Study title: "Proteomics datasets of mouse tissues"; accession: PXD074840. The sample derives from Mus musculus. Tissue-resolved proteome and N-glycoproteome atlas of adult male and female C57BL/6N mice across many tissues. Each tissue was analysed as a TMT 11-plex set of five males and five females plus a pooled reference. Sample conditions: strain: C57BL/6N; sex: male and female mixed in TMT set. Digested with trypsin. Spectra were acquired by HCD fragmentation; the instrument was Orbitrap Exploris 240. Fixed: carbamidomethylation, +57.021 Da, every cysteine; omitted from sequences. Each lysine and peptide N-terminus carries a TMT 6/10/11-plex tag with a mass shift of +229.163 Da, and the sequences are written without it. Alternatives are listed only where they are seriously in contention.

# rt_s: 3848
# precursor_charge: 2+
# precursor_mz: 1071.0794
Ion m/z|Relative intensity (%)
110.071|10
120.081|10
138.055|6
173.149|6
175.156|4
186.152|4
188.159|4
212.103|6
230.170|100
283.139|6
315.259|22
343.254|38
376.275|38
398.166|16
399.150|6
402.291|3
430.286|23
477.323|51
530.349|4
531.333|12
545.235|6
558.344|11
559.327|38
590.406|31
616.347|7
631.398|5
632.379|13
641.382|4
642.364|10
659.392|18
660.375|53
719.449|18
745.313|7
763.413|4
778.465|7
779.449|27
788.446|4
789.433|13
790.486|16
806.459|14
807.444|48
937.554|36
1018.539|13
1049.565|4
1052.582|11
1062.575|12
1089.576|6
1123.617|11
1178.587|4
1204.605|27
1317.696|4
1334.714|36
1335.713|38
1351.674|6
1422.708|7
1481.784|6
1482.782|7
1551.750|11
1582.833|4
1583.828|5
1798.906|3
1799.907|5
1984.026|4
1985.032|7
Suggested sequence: LSQ[Deamidated]TFPNADFAEITK
Conf.: 0.90
Other possibilities: LSQTFPN[Deamidated]ADFAEITK - 0.05
Same sequence; the site is what is uncertain.
Calculated mass: 2140.1458 Da | Explained intensity: 84% | Bonds covered: 13 of 14 | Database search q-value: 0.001 | Taxon: Mus musculus
Fragment ions, taking the likeliest candidate: 230.170 -> whole tag, 660.375 -> b4, 477.323 -> y2, 807.444 -> b5, 376.275 -> y1, 1335.713 -> y10 isotope, 343.254 -> b1, 559.327 -> b3, 1334.714 -> y10, 937.554 -> y6, 590.406 -> y3, 779.449 -> a5, 1204.605 -> b9, 430.286 -> b2, 315.259 -> a1, 719.449 -> y4, 398.166 -> PNAD internal, 790.486 -> y5, 632.379 -> a4, 1018.539 -> b7, 789.433 -> b5-H2O, 531.333 -> a3, 1123.617 -> y8, 1052.582 -> y7, 1551.750 -> b12, 120.081 -> F immonium, 642.364 -> b4-H2O, 1482.782 -> y11 isotope, 1422.708 -> b11, 212.103 -> PN internal, 1351.674 -> b10, 1481.784 -> y11, 545.235 -> PNADF internal, 1089.576 -> b8, 283.139 -> PNA internal, 1583.828 -> y12 isotope, 1799.907 -> y14 isotope, 1582.833 -> y12, 1317.696 -> y10-NH3, 402.291 -> a2, 1798.906 -> y14